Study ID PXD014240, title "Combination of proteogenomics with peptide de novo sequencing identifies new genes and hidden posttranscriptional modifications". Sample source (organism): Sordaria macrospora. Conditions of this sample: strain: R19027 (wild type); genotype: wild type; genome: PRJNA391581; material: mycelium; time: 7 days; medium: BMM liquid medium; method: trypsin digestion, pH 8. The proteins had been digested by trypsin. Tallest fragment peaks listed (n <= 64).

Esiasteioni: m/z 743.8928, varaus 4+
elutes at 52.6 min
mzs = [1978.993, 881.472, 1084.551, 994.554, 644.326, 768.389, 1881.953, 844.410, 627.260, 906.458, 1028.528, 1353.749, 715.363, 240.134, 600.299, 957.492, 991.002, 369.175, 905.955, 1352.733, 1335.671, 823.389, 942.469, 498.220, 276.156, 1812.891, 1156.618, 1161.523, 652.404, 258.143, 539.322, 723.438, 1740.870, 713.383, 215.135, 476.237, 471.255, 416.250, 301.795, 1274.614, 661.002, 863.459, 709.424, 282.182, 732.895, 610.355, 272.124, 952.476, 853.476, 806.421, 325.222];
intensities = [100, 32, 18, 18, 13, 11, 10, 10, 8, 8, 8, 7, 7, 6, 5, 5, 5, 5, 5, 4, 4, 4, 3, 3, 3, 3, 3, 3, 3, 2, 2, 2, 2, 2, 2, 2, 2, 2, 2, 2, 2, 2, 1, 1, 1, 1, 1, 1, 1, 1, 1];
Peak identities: y2 at 276.156, y4 at 476.237, y6 at 644.326, y7 at 715.363, y8 at 844.410, y9 at 957.492, y10 at 1028.528, y11 at 1156.618, y13 at 1352.733, y17 2+ at 905.955, y18 at 1881.953, y19 at 1978.993, b3 at 272.124, b5 at 471.255, b6 at 600.299, b8 at 768.389, b9 at 881.472, b10 at 994.554, y2-H2O at 258.143, b9-H2O at 863.459, a9 at 853.476, int(PAA) at 240.134, int(PAL) at 282.182, int(PVK) at 325.222, int(PAAE) at 369.175, int(PAAEE) at 498.220, int(PAAEEE) at 627.260, y17 2+ isotope at 906.458
Peptide: AAEAKEPALLPAAEEEPVKAIEAPAAEEK, 99%
Monoisotopic mass: 2971.5390 Da; Explained intensity: 79%; Bonds covered: 17 of 28; Order taken from the database: A1-E3, A4-K5, P7-A8, A13-E16, P17-V18, P24-A25, A26-E27, E28-K29